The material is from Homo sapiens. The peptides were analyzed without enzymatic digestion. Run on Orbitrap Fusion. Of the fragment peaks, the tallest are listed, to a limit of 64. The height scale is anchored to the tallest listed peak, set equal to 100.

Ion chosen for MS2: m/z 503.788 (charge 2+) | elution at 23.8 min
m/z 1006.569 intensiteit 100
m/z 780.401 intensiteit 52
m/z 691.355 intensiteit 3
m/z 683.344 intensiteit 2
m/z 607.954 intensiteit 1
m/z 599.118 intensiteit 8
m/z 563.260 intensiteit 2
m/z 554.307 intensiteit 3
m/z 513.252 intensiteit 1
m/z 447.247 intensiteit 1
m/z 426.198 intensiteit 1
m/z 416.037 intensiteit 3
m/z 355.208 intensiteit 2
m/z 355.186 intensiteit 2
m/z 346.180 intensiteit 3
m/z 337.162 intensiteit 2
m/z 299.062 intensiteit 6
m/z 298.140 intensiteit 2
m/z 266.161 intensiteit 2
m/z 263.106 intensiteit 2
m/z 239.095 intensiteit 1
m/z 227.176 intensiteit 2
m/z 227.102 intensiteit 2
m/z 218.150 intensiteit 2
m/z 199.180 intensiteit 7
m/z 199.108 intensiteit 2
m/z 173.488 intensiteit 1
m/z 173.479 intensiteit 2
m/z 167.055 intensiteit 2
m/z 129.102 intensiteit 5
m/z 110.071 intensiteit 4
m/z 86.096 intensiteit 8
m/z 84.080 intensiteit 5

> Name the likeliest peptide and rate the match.
LLPEAQHKA
Estimated confidence: 99%

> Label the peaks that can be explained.
prec at 1006.569 | y_7 at 780.401 | imm L/I at 86.096 | a_2 at 199.180 | imm K-NH3 at 84.080 | imm H at 110.071 | y_5 at 554.307 | internal PEAQHK at 691.355 | internal PEAQH at 563.260 | b_2 at 227.176 | y_2 at 218.150 | internal AQH at 337.162 | internal PEA at 298.140 | y_3 at 355.208 | y_6 at 683.344 | internal PEAQ at 426.198 | y_8++ at 447.247

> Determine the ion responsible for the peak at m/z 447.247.
The signal at m/z 447.247 corresponds to y_8++, namely the last 8 residues (LPEAQHKA), charge 2+.

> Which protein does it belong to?
C-1-tetrahydrofolate synthase, cytoplasmic (MTHFD1, P11586), residues 841 to 849.

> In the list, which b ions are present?
b2.

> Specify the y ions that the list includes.
y2, y3, y5, y6, y7 and y8.